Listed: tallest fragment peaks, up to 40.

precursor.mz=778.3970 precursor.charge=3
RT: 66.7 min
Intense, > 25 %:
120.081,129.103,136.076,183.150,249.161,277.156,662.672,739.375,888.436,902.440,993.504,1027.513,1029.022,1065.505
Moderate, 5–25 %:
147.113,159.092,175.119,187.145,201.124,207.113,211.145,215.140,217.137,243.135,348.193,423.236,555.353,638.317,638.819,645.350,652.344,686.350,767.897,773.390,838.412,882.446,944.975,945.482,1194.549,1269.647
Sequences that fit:
* LYAPITEN[Deamidated]GGSIDKIDNWGLR (medium, 75%)
Measured neutral mass: 2332.169 Da
Fragment assignments: 136.076 immonium Y, 159.092 immonium W, 175.119 y1, 183.150 int. PI-CO, 187.145 int. IT-CO, 201.124 int. SI, 211.145 int. PI, 215.140 int. IT, 249.161 a2, 277.156 b2, 348.193 b3, 645.350 y5, 662.672 y18+++, 686.350 y19+++, 773.390 y14++, 888.436 y16++, 944.975 y17++, 945.482 y17++ 13C, 993.504 y18++, 1029.022 y19++

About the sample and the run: Experimental condition: organism: mouse cecal microbiota; treatment: 100% U-13C glucose labelling; medium: deoxygenated M9 medium with 0.3 g/L sodium thioglycolate; setting: anaerobic incubation. For digestion, trypsin was used. Instrument: Orbitrap Fusion Lumos; fragmentation: HCD.